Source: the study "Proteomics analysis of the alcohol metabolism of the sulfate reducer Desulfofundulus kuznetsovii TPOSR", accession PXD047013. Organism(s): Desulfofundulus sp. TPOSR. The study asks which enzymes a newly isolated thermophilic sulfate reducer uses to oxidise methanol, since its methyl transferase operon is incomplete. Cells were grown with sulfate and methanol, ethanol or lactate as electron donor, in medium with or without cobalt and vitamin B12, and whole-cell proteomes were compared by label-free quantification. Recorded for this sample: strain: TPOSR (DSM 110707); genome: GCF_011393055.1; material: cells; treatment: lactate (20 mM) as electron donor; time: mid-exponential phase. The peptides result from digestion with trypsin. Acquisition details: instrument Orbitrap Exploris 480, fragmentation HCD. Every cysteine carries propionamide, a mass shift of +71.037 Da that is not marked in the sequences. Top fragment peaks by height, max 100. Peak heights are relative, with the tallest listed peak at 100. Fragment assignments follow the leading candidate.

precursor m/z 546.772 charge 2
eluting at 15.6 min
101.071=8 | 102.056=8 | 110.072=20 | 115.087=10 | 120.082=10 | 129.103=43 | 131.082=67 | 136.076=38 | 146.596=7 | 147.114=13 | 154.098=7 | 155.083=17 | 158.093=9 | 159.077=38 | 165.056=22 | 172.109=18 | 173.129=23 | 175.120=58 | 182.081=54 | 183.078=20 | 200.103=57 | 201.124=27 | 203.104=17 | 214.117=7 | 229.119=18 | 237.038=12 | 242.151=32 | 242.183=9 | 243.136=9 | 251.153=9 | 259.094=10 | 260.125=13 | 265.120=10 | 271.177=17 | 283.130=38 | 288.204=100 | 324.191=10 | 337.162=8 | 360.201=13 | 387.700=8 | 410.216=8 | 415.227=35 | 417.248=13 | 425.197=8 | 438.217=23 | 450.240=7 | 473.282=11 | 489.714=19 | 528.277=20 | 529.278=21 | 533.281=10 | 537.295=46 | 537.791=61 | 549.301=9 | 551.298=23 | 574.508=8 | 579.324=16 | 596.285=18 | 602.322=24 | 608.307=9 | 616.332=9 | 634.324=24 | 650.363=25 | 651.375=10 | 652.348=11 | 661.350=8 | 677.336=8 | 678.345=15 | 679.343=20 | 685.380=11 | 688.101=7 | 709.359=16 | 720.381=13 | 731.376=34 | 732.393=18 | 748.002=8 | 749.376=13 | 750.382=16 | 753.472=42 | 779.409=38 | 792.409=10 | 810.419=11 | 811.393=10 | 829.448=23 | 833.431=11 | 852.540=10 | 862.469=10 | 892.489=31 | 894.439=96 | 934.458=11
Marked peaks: immonium Q (101.07), immonium H (110.07), a2 (131.08), immonium Y (136.08), b2 (159.08), y1 (182.08), b3 (260.13), y2-18 (265.12), y2 (283.13), int. AQH (337.16), b6 (596.29), y5 (634.32), b7 (709.36), b8-18 (792.41), b8 (810.42), y7 (833.43), b9-17 (894.44), y8 (934.46)
Leading candidate: SATAQHITTY (confident, 99%)
Modifications: none | Chemical formula: C47H73N13O17 | Calculated monoisotopic mass: 1091.5247 Da | Intensity explained: 26% | Bond coverage: 7 of 9 | Protein match: Iron-sulfur cluster-binding protein (SAMN02745219_00336, A0A1M6B7J8) | Location: 256-265 | Measured neutral mass: 1091.529 Da | Specificity: one end was not made by the enzyme